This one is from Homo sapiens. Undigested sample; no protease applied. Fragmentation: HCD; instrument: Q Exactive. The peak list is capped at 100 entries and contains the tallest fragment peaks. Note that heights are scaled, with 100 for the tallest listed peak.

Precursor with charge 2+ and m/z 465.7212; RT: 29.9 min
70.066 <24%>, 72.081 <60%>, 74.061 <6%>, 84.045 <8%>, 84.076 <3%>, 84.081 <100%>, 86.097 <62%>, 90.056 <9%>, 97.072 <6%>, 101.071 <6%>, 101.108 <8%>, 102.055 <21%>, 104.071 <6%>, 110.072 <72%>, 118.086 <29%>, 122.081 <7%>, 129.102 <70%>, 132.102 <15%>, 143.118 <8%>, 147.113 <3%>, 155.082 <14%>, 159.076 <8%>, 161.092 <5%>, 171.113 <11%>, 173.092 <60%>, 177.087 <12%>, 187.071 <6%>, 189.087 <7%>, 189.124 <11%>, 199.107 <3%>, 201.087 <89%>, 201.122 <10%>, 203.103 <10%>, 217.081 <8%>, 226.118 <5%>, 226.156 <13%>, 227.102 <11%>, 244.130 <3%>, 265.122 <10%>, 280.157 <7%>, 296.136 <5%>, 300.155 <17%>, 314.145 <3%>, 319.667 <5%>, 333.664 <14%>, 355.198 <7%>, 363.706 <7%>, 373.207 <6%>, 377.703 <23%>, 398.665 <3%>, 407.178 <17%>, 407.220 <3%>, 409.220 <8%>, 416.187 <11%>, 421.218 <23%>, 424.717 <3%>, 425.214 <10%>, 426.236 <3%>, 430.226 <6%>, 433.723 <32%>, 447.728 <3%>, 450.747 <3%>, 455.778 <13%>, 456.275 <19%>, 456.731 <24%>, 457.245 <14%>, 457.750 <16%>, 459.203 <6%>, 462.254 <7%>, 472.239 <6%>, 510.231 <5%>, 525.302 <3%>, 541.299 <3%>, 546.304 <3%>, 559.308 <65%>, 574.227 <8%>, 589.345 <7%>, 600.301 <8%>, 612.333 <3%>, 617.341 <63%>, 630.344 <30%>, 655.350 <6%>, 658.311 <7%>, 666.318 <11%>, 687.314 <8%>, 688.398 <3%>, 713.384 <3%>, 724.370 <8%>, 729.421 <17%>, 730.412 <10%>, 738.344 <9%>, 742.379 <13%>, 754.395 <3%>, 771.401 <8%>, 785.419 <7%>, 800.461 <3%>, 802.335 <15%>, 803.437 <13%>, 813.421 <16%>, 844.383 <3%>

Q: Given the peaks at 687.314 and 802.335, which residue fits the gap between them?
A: Observed difference: 115.021. Matching residue: aspartate (D). Residue mass: 115.027.

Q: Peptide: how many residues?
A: Length: 8 residues.

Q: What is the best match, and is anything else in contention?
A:
1. KDIDGHM[Oxidation]V (secure)

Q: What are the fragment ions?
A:
118.086 → y1
265.122 → y2
459.203 → y4
574.227 → y5
687.314 → y6
802.335 → y7
244.130 → b2
472.239 → b4
666.318 → b6
333.664 → b6^2
407.178 → b7^2
201.122 → y2-CH4SO
510.231 → y5-CH4SO
738.344 → y7-CH4SO
226.118 → b2-H2O
227.102 → b2-NH3
398.665 → b7-NH3^2
101.108 → a1
433.723 → prec-CH4SO^2
72.081 → imm V
84.081 → imm K-NH3
86.097 → imm L/I
110.072 → imm H

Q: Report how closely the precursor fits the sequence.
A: The m/z calculates to 465.7211, so the error is +0.2 ppm.

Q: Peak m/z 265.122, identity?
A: Peak at m/z 265.122, assigned y2: the last 2 residues (MV), charge 1+.